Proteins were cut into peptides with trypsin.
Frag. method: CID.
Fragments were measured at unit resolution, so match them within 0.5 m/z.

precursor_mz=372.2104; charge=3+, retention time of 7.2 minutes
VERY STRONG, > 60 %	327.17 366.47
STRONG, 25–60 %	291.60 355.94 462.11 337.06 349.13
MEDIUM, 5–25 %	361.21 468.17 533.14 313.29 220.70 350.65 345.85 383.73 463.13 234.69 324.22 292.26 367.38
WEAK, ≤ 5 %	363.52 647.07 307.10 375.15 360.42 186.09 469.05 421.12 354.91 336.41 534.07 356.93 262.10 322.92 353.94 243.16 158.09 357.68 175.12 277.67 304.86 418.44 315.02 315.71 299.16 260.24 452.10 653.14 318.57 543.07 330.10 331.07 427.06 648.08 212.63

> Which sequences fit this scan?
[+229.1629]-THNALSSR (0.99)

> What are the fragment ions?
262.10: y(2), 349.13: y(3), 462.11: y(4), 533.14: y(5), 324.22: y(6)²⁺, 468.17: b(2), 234.69: b(2)²⁺, 291.60: b(3)²⁺, 327.17: b(4)²⁺, 383.73: b(5)²⁺ or y(7)-H2O²⁺, 366.47: prec-H2O³⁺, 463.13: y(4) isotope, 469.05: b(2) isotope, 534.07: y(5) isotope

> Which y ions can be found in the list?
y2, y3, y4, y5 and y6.

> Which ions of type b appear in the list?
b2, b3 and b4.